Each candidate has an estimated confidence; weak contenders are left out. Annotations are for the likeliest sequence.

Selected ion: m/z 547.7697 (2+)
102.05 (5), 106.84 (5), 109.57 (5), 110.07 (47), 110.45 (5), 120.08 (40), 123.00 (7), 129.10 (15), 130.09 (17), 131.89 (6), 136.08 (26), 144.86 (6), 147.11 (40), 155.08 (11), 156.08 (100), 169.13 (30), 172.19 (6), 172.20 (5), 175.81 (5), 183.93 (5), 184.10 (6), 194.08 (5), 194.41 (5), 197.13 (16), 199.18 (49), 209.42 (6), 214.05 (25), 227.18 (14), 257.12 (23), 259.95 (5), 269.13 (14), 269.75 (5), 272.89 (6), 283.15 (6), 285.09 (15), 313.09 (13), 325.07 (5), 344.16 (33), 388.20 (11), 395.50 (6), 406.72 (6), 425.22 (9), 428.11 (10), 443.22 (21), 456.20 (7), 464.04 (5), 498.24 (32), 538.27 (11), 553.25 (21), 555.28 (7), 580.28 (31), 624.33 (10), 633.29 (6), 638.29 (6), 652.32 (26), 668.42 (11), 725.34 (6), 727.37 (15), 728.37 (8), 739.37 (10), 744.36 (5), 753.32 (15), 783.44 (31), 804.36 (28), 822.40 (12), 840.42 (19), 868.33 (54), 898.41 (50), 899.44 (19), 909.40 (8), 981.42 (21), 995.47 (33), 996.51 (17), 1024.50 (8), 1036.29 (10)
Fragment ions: y1 at 156.08; y2 at 257.12; y3 at 344.16; y4 at 443.22; y5 at 580.28; y8 at 898.41; y9 at 995.47; y9^2 at 498.24; b2 at 197.13; b6 at 652.32; y4-H2O at 425.22; a2 at 169.13; int. PGN at 269.13; int. PGNFH at 553.25; imm. H at 110.07; imm. F at 120.08
Proposed sequence: VPGNFHVSTH
Confidence: almost certain
Error: -5.2 ppm; Matched intensity: 42%; Bond coverage: 7 of 9; Species: Homo sapiens; Neutral mass: 1093.525 Da; Stretches of unproven order: G3-F5

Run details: Taxonomy: Homo sapiens. Spectra were acquired by HCD fragmentation.